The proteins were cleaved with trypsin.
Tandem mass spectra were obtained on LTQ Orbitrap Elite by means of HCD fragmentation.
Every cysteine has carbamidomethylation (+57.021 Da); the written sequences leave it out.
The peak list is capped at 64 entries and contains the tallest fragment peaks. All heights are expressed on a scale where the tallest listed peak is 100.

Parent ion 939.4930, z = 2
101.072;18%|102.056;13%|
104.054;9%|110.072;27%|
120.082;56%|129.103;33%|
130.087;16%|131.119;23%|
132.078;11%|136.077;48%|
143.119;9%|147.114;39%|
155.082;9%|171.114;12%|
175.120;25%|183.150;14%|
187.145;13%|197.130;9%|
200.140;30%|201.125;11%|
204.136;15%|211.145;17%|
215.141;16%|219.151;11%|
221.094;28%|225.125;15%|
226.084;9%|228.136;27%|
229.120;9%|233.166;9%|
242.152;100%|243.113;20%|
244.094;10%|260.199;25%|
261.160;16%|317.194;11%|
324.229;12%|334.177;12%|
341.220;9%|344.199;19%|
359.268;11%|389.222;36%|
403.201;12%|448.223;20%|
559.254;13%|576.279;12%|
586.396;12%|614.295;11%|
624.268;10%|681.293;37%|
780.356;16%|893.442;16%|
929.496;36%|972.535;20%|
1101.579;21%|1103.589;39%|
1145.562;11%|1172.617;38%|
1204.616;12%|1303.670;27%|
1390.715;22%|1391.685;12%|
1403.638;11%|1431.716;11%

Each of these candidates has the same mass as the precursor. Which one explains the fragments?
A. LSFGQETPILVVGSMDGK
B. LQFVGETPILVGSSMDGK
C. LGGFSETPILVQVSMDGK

Result: B, LQFVGETPILVGSSMDGK. Number of matched b and y ions: 3 for A, 11 for B and 4 for C.

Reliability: confident, 99%
Identified fragments:
ion	m/z
imm(Q)	101.072
imm(E)	102.056
imm(M)	104.054
imm(F)	120.082
y1-H2O	129.103
y1-NH3	130.087
y1	147.114
y2	204.136
b2-NH3	225.125
b2	242.152
internal-PIL	324.229
b3	389.222
y6	624.268
y7	681.293
y8	780.356
y9	893.442
y11	1103.589
y12	1204.616
y14	1390.715
Probably mixed in: YGLNQMAEEQENLVLK [z=2] - b2 221.094, y2 260.199, b3 334.177, y3 359.268, b4 448.223, b5 576.279, y5 586.396, y9 1101.579, y10 1172.617, y11 1303.670, y12 1431.716